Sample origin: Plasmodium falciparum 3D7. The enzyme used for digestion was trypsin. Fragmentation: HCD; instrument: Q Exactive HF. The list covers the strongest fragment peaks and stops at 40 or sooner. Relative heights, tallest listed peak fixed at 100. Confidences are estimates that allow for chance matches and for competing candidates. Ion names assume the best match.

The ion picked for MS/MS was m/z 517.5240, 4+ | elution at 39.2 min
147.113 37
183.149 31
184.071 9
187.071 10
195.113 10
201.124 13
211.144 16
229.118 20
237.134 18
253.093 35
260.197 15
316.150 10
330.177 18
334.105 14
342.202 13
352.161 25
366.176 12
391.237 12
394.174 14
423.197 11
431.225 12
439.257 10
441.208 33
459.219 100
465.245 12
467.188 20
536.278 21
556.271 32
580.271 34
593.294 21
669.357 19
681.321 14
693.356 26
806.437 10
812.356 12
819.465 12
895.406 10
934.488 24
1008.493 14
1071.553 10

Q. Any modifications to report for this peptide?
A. The answer is no.

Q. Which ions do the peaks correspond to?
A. 147.113 (y_1+), 183.149 (int. PL-CO), 187.071 (int. GE), 201.124 (int. IS), 211.144 (int. PL), 229.118 (int. ID), 237.134 (int. VH), 253.093 (int. HD), 260.197 (y_2+), 316.150 (int. ISD), 330.177 (b_4+), 334.105 (int. SDM), 342.202 (int. LID), 352.161 (int. DVH), 366.176 (int. HDL), 391.237 (y_3+), 431.225 (a_5+), 439.257 (int. PLID), 441.208 (b_5-H2O+), 459.219 (b_5+), 465.245 (int. IDVH), 467.188 (int. DVHD), 536.278 (y_9++), 556.271 (b_6+), 593.294 (y_5+), 669.357 (b_7+), 819.465 (y_7+), 934.488 (y_8+), 1071.553 (y_9+)

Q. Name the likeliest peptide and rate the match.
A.
1. KGSGEPLIDVHDLISDMIK | 0.99

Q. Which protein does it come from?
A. Circumsporozoite protein-related antigen (P04923), residues 41 to 59 (other genes whose proteins hold it: 3).

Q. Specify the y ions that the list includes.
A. y1, y2, y3, y5, y7, y8 and y9.

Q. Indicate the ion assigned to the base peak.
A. Assignment for m/z 459.219: b_5+, i.e. the first 5 residues (KGSGE), charge 1+.